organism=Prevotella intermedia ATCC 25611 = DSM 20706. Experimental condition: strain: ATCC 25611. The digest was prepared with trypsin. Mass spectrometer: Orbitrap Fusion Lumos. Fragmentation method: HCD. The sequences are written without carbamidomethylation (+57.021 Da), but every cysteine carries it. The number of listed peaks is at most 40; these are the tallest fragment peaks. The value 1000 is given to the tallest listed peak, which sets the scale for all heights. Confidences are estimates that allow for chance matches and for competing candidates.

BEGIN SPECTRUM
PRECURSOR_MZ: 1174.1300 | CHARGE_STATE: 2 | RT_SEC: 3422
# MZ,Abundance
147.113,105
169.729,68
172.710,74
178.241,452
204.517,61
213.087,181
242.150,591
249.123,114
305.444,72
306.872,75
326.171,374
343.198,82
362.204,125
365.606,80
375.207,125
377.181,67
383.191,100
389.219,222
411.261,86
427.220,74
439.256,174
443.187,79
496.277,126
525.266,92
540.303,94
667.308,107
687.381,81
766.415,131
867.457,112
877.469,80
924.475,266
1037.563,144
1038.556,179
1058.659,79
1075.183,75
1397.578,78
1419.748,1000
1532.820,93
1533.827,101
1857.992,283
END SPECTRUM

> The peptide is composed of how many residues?
21 amino acid residues.

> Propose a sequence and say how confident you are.
IQFTPDLLPADVIGTQIYSQK
Confidence: 0.99
Alternatives: n/a

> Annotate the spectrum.
147.113 → y1
362.204 → y3
525.266 → y4
766.415 → y6
867.457 → y7
924.475 → y8
1037.563 → y9
1419.748 → y13
1532.820 → y14
1857.992 → y17
242.150 → b2
389.219 → b3
213.087 → internal-PD
249.123 → internal-FT
326.171 → internal-PDL
343.198 → internal-TQI
377.181 → internal-QFT
383.191 → internal-PADV
427.220 → internal-TPDL
439.256 → internal-PDLL
496.277 → internal-PADVI
1533.827 → y14+i

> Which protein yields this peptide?
ATPase (CTM50_04315, A0A2D3NCB9), residues 80 to 100 (other genes whose proteins hold it: 6).